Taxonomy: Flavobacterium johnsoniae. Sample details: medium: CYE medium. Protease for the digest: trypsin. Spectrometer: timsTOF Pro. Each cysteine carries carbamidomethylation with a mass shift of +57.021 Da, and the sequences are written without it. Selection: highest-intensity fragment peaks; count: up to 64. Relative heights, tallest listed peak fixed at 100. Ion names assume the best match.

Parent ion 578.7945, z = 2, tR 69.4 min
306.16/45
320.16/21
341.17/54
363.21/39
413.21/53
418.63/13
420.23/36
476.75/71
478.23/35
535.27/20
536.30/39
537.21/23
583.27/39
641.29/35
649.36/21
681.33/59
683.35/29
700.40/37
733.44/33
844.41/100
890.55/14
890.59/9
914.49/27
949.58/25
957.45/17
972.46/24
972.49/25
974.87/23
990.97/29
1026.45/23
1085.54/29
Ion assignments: 844.41 y6+, 681.33 y5+, 341.17 y5++, 306.16 y2+, 1085.54 y8+, 972.46 y7+
Best candidate: AIQYFDLMR
Certainty: 99%
Alternative assignments: none close
Formula: C53H81N13O14S | Precursor mass error: -0.2 ppm | Share of listed intensity explained: 30% | Bond coverage: 5 of 8 | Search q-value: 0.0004 | Protein: RagB/SusD family nutrient uptake outer membrane protein (BKM63_19800, A0A1J7C3C4) | Residues: 162-170 | Species: Flavobacterium johnsoniae | Measured neutral mass: 1155.574 Da